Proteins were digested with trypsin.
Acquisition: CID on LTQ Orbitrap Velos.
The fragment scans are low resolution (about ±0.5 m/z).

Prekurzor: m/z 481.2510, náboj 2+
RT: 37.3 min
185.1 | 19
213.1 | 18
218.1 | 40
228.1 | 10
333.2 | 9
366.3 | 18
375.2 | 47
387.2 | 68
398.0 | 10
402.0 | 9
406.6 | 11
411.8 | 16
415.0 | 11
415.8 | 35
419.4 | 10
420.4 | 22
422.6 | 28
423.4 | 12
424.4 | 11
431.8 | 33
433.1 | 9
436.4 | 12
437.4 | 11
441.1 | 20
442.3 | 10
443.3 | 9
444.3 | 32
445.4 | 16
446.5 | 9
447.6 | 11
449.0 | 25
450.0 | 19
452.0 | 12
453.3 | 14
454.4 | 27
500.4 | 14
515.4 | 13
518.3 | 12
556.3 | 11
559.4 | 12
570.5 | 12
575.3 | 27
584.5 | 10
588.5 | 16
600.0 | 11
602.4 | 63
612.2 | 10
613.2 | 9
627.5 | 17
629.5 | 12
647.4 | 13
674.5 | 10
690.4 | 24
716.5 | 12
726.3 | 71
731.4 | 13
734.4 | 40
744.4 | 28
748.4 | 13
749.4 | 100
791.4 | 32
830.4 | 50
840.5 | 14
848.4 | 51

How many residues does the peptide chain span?
9 residues in total.

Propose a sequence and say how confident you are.
IGTDIEDAK
Probability correct: 0.90
Not ruled out: -

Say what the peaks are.
218.1 is y2+; 333.2 is y3+; 387.2 is b4+; 575.3 is y5+; 690.4 is y6+; 726.3 is b7-H2O+; 744.4 is b7+; 791.4 is y7+; 848.4 is y8+

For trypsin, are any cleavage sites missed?
No site was missed.

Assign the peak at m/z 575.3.
At m/z 575.3: y5+, corresponding to the last 5 residues (IEDAK), charge 1+.